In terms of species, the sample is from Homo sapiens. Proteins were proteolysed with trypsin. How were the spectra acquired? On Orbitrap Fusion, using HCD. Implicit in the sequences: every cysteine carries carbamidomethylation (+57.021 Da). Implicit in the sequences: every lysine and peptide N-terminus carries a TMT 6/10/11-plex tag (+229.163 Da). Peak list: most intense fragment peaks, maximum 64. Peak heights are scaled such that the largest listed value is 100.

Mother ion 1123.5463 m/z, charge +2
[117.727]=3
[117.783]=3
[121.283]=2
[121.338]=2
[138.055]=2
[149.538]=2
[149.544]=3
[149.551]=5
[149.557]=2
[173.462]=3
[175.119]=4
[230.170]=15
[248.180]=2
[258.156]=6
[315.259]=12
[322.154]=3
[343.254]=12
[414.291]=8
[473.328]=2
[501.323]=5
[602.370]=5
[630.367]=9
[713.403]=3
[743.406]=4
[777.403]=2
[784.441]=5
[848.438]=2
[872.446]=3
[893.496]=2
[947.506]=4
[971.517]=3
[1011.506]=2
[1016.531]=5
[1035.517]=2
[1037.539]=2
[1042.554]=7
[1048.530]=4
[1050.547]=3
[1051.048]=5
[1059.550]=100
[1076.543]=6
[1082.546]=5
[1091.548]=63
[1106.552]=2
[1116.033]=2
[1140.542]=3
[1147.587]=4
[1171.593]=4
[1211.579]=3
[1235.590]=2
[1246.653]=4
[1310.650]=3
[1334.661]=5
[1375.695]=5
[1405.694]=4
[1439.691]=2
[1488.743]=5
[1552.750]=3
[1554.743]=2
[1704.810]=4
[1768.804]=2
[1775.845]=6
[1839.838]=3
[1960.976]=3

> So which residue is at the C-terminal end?
It is arginine (R).

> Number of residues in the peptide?
It has 18 residues.

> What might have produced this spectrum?
IASEM(ox)AYEAVELTAAEM(ox)R 99%

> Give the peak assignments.
175.119 -> y1; 230.170 -> intact tag; 258.156 -> y2-CH4SO; 315.259 -> a1; 322.154 -> y2; 343.254 -> b1; 414.291 -> b2; 473.328 -> a3; 501.323 -> b3; 602.370 -> a4; 630.367 -> b4; 713.403 -> b5-CH4SO; 743.406 -> y7-CH4SO; 777.403 -> b5; 784.441 -> b6-CH4SO; 848.438 -> b6; 872.446 -> y8-CH4SO; 947.506 -> b7-CH4SO; 971.517 -> y9-CH4SO; 1011.506 -> b7; 1035.517 -> y9; 1042.554 -> y10-CH4SO; 1076.543 -> b8-CH4SO; 1091.548 -> p-CH4SO++; 1106.552 -> y10; 1140.542 -> b8; 1147.587 -> b9-CH4SO; 1171.593 -> y11-CH4SO; 1211.579 -> b9; 1235.590 -> y11; 1246.653 -> b10-CH4SO; 1310.650 -> b10; 1334.661 -> y12-CH4SO; 1375.695 -> b11-CH4SO; 1405.694 -> y13-CH4SO; 1439.691 -> b11; 1768.804 -> y16-CH4SO; 1839.838 -> y17-CH4SO

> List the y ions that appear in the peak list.
y1, y2, y9, y10 and y11.

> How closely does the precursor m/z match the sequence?
From the calculated m/z, 1123.5477, an error of -1.3 ppm follows.

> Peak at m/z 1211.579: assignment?
What appears at m/z 1211.579 is b9, namely the first 9 residues (IASEMAYEA), charge 1+.